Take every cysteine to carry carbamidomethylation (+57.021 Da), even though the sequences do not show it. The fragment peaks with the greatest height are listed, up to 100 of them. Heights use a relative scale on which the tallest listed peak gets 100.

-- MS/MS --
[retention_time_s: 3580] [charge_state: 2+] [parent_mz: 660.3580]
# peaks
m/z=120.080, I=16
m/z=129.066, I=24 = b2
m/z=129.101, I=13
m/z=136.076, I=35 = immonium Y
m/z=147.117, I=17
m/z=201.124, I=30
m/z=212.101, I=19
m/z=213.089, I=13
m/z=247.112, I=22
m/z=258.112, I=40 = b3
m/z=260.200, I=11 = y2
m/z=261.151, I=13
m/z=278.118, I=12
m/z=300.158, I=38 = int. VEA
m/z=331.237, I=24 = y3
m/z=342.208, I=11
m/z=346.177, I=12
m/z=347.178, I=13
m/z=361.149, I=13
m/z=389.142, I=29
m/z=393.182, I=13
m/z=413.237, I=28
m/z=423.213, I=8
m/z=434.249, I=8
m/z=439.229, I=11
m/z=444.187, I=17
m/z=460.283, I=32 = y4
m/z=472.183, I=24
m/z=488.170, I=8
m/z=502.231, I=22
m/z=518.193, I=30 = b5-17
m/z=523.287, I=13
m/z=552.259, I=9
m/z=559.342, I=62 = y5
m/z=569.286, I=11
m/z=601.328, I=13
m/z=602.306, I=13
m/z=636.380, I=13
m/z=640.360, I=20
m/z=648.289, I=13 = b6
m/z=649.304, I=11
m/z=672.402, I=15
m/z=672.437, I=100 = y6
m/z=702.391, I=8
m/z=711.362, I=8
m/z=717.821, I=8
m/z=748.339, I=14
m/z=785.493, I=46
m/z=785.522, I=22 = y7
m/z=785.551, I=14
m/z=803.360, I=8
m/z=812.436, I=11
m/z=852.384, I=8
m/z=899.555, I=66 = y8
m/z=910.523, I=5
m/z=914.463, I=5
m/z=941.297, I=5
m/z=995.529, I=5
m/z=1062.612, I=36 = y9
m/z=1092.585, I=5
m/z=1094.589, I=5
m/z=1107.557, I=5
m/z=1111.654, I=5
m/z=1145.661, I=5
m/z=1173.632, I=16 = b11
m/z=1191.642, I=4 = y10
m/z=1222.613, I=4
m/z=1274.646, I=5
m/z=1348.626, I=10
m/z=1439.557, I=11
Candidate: GAT[Formyl]YNIIVEALK
Confidence in the match: 0.75
Other possibilities: [Formyl]-GATYNIIVEALK (0.10)
Precursor neutral mass: 1318.701 Da

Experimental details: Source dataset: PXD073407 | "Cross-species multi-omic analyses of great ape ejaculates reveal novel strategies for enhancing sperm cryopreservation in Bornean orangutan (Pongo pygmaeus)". Organisms in this study: Pan troglodytes and Pongo pygmaeus. Sample details: material: seminal plasma. The protein sample was treated with trypsin for digestion. The instrument used was Orbitrap Fusion.